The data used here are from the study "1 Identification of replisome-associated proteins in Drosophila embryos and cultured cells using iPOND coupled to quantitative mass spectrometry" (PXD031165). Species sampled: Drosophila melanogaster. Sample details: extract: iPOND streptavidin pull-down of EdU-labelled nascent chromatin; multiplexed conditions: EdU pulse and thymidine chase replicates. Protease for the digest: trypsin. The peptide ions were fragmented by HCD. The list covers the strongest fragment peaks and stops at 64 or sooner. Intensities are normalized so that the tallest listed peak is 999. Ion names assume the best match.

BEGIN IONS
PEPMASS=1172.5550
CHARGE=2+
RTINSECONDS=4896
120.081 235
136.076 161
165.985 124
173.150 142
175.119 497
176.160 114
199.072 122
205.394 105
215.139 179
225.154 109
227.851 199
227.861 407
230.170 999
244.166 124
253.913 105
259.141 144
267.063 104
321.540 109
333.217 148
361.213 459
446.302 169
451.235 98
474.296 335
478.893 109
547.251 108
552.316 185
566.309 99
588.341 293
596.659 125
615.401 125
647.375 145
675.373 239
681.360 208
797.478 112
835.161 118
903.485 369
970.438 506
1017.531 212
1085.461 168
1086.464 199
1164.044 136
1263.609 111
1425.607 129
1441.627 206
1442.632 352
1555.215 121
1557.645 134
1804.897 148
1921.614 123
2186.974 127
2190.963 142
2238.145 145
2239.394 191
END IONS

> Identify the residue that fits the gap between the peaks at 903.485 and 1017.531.
The step is 114.046; asparagine (N) has residue mass 114.043 and matches it.

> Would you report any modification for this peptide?
Yes, it bears a TMT 6/10/11-plex tag on the N-terminus and carbamidomethylation on C11.

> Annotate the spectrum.
136.076 (imm. Y); 175.119 (y1); 230.170 (intact tag); 259.141 (y2-NH3); 333.217 (a1); 361.213 (b1); 446.302 (a2); 474.296 (b2); 552.316 (y4); 588.341 (b3); 647.375 (a4); 675.373 (b4); 681.360 (y5); 903.485 (b6); 970.438 (y7); 1017.531 (b7); 1085.461 (y8); 1086.464 (y8 isotope); 1164.044 (p-NH3++); 1441.627 (y11); 1442.632 (y11 isotope)

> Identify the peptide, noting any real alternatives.
  [TMT6plex]-MLNSLDNLEDC[Carbamidomethyl]EEIYTR, high, 99%

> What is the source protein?
Troponin C-akin-1 protein (Tina-1, Q9W0Y1), residues 84 to 100.